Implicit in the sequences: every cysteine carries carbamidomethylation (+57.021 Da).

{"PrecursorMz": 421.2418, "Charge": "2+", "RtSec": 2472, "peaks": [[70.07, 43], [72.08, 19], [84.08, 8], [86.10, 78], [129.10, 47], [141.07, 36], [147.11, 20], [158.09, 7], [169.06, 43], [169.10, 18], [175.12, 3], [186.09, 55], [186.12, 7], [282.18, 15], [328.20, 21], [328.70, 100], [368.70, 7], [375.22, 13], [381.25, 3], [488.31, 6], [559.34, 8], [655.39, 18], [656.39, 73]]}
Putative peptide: ANPAIVEK [0.99]
Precursor error: -1.7 ppm | Protein: Isoleucine--tRNA ligase (ileS, Q88Q92) | Residues: 377-384 | Species: Pseudomonas putida | Measured neutral mass: 840.469 Da | Residues whose order the peaks leave open: A1-N2, V6-E7
Fragment matches: 328.70 y6++, 86.10 Imm-L/I, 656.39 y6, 186.09 b2, 129.10 y1-H2O, 70.07 Imm-P, 169.06 b2-NH3, 147.11 y1, 72.08 Imm-V, 169.10 internal PA, 282.18 internal PAI, 375.22 y3, 559.34 y5, 84.08 Imm-K-NH3, 158.09 a2, 488.31 y4, 381.25 internal PAIV

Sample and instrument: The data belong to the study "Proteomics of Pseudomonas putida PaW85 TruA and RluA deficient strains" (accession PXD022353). The sample was prepared from Pseudomonas putida KT2440. Protease used: trypsin. The mass spectrometer was LTQ Orbitrap XL.